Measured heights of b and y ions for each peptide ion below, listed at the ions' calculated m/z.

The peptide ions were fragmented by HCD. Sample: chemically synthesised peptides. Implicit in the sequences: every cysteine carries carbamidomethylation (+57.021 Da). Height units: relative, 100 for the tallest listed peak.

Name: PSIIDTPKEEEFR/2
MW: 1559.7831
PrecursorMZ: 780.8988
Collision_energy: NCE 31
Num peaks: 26
175.1190 9 y1
185.0921 43 b2
298.1761 57 b3
322.1874 32 y2
411.2602 10 b4
451.2299 6 y3
467.7351 6 y7²⁺
518.2589 7 y8²⁺
526.2871 22 b5
575.7724 6 y9²⁺
580.2725 10 y4
627.3348 7 b6
632.3144 21 y10²⁺
688.8564 26 y11²⁺
709.3151 9 y5
732.3724 28 y12²⁺
837.4101 6 y6
934.4629 100 y7
981.5251 3 b9
1035.5105 59 y8
1110.5677 3 b10
1150.5375 85 y9
1239.6104 6 b11
1263.6216 49 y10
1376.7056 6 y11
1463.7377 6 y12

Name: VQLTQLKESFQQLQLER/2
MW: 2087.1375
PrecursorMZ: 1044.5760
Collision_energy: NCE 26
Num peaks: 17
175.1190 20 y1
228.1343 60 b2
341.2183 20 b3
417.2456 20 y3
545.3042 20 y4
570.3246 20 b5
683.4086 40 b6
874.4705 40 y14²⁺
914.5054 20 y7
931.0125 60 y15²⁺
940.5462 40 b8
1027.5782 20 b9
1061.5739 20 y8
1148.6058 60 y9
1277.6484 100 y10
1405.7434 80 y11
1518.8275 40 y12

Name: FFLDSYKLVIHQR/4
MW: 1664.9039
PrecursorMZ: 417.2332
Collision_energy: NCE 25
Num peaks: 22
175.1190 2 y1
220.6219 6 y3²⁺
277.1639 3 y4²⁺
295.1441 8 b2
303.1775 7 y2
326.6981 2 y5²⁺
352.8819 1 y8³⁺
381.8926 13 y9³⁺
383.2401 4 y6²⁺
420.2349 15 y10³⁺
440.2365 18 y3
447.2876 12 y7²⁺
457.9296 75 y11³⁺
506.9524 47 y12³⁺
528.8193 7 y8²⁺
553.3205 16 y4
572.3353 32 y9²⁺
629.8488 100 y10²⁺
652.3889 11 y5
686.3908 20 y11²⁺
765.4730 11 y6
893.5679 2 y7

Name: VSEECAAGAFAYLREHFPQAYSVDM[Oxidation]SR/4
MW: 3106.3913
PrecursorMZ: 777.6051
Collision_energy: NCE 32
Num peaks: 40
175.1190 15 y1
187.1077 53 b2
262.1510 5 y2
316.1503 9 b3
409.1864 29 y3
437.1922 2 y7²⁺
445.1929 12 b4
524.2133 16 y4
585.2664 100 y10²⁺
623.2817 16 y5
658.8006 22 y11²⁺
695.9985 3 y17³⁺
710.3138 38 y6
727.3301 5 y12²⁺
745.0214 10 y18³⁺
745.6811 6 b20³⁺
787.7075 29 y20³⁺
811.3866 39 y21³⁺
835.0656 27 y22³⁺
869.9019 6 y14²⁺
873.3771 34 y7
888.4092 37 y23³⁺
896.4096 12 b16²⁺
926.4440 21 y15²⁺
931.4233 23 y24³⁺
944.4142 36 y8
974.4376 14 y25³⁺
1003.4482 23 y26³⁺
1007.9756 16 y16²⁺
1043.4941 28 y17²⁺
1072.4728 9 y9
1117.0284 23 y18²⁺
1118.0181 20 b20²⁺
1152.5470 13 y19²⁺
1169.5255 57 y10
1181.0576 36 y20²⁺
1216.5763 24 y21²⁺
1252.0948 13 y22²⁺
1316.5940 3 y11
1332.1101 4 y23²⁺

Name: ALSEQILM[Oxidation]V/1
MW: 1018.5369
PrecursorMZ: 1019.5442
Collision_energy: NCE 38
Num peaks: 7
185.1284 100 b2
265.1216 69 y2
272.1605 59 b3
378.2057 16 y3
401.2031 45 b4
529.2617 67 b5
642.3457 25 b6

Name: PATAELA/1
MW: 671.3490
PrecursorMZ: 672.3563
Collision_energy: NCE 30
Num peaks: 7
169.0972 7 b2
270.1448 27 b3
332.1816 3 y3
341.1819 24 b4
470.2245 100 b5
504.2664 7 y5
583.3086 77 b6

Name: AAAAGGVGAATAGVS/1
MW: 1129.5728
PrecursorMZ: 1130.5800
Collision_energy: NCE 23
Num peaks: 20
285.1557 1 b4
342.1772 2 b5
399.1987 3 b6
434.2245 2 y5
498.2671 16 b7
505.2617 2 y6
555.2885 15 b8
576.2988 3 y7
626.3256 40 b9
633.3203 24 y8
697.3628 49 b10
732.3887 6 y9
789.4101 8 y10
798.4105 42 b11
846.4316 13 y11
869.4476 48 b12
917.4687 7 y12
926.4690 39 b13
988.5058 7 y13
1025.5375 100 b14

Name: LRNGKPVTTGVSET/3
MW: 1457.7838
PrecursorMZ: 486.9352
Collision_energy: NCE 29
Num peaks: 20
120.0655 100 y1
249.1081 4 y2
270.1924 4 b2
285.1795 4 b5²⁺
333.7059 8 b6²⁺
336.1401 2 y3
383.2401 15 b7²⁺
384.2354 3 b3
433.7640 7 b8²⁺
441.2568 7 b4
484.2878 6 b9²⁺
512.7985 26 b10²⁺
562.3328 37 b11²⁺
569.3518 35 b5
605.8488 32 b12²⁺
670.3701 33 b13²⁺
765.4730 9 b7
866.5207 4 b8
1024.5898 2 b10
1123.6582 1 b11

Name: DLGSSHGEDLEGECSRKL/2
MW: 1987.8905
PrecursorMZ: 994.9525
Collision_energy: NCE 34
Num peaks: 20
229.1183 24 b2
286.1397 94 b3
597.2627 35 b6
663.3607 32 y5
765.3543 100 y13²⁺
783.3268 20 b8
808.8703 26 y14²⁺
849.4247 83 y7
852.3863 31 y15²⁺
880.8970 71 y16²⁺
898.3537 36 b9
929.4052 13 b17²⁺
937.4391 45 y17²⁺
978.4673 41 y8
1011.4378 16 b10
1091.5514 72 y9
1140.4803 12 b11
1206.5784 25 y10
1335.6208 13 y11
1392.6423 67 y12

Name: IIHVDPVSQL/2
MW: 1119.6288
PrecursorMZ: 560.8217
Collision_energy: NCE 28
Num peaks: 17
132.1019 20 y1
227.1754 1 b2
260.1605 18 y2
289.6685 2 b5²⁺
338.1949 23 b6²⁺
347.1925 24 y3
364.2343 33 b3
387.7291 17 b7²⁺
431.2451 20 b8²⁺
463.3027 34 b4
495.2744 6 b9²⁺
543.3137 14 y5
578.3297 79 b5
675.3824 57 b6
774.4509 100 b7
861.4828 23 b8
989.5414 18 b9

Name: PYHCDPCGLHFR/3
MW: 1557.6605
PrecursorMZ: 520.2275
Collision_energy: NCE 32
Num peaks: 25
175.1190 24 y1
230.1268 23 y3²⁺
261.1234 8 b2
286.6688 2 y4²⁺
315.1795 10 y5²⁺
322.1874 31 y2
337.1236 33 b5²⁺
385.6500 3 b6²⁺
395.1949 9 y6²⁺
398.1823 20 b3
443.7213 100 y7²⁺
459.2463 57 y3
494.1760 7 b8²⁺
558.2130 3 b4
572.3303 16 y4
581.2501 22 y9²⁺
629.3518 88 y5
649.7795 54 y10²⁺
673.2399 46 b5
731.3112 10 y11²⁺
789.3824 44 y6
886.4352 88 y7
987.3447 13 b8
1001.4622 15 y8
1161.4928 23 y9

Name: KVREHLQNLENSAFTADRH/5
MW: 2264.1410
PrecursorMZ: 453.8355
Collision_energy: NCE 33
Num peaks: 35
156.0768 72 y1
228.1707 1 b2
249.6246 4 y4²⁺
255.1573 3 b6³⁺
257.1608 2 b4²⁺
297.8435 2 b7³⁺
300.1484 12 y5²⁺
302.1472 2 y8³⁺
312.1779 18 y2
325.6903 9 b5²⁺
335.8578 2 b8³⁺
340.1616 3 y9³⁺
373.6826 18 y6²⁺
382.2323 17 b6²⁺
384.2718 2 b3
409.2012 7 y7²⁺
427.2048 15 y3
446.2616 31 b7²⁺
452.7172 7 y8²⁺
454.5810 1 b11³⁺
498.2419 36 y4
503.2831 100 b8²⁺
509.7387 5 y9²⁺
513.3143 2 b4
559.8251 23 b9²⁺
574.2599 2 y10²⁺
599.2896 49 y5
624.3464 8 b10²⁺
650.3733 9 b5
681.3679 4 b11²⁺
746.3580 20 y6
763.4573 5 b6
817.3951 6 y7
891.5159 2 b7
904.4272 2 y8